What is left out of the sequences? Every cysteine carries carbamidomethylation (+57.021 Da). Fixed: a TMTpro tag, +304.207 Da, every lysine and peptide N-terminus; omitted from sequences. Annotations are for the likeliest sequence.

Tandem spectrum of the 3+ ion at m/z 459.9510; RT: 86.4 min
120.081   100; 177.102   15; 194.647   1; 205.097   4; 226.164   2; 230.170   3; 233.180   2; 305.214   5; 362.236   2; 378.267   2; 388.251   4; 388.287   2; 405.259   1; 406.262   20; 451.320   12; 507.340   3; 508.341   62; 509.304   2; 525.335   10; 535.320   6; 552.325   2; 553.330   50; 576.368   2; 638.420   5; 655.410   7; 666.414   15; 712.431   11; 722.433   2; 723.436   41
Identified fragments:
120.08  immonium F
508.34  y2
553.33  b2
723.44  b4
406.26  b1
666.41  b3
177.10  GF-CO internal
451.32  y1
712.43  y4
525.34  a2
655.41  y3
535.32  b2-H2O
638.42  a3
305.21  whole tag
205.10  GF internal
226.16  y1 2+
378.27  a1
Proposed sequence: TFLGFGK - firm, 99%
Mods: only the fixed ones
Calculated mass: 1376.8313 Da
Error: -0.1 ppm
Matched intensity: 94%
Cleavages seen: 6 of 6
Specificity: one end was not made by the enzyme
Stretches of unproven order: none

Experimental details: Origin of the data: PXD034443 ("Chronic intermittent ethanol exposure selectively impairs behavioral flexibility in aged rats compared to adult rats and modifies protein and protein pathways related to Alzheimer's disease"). The sample was obtained from Rattus norvegicus. The sample was digested using trypsin. Acquisition instrument: Q Exactive HF.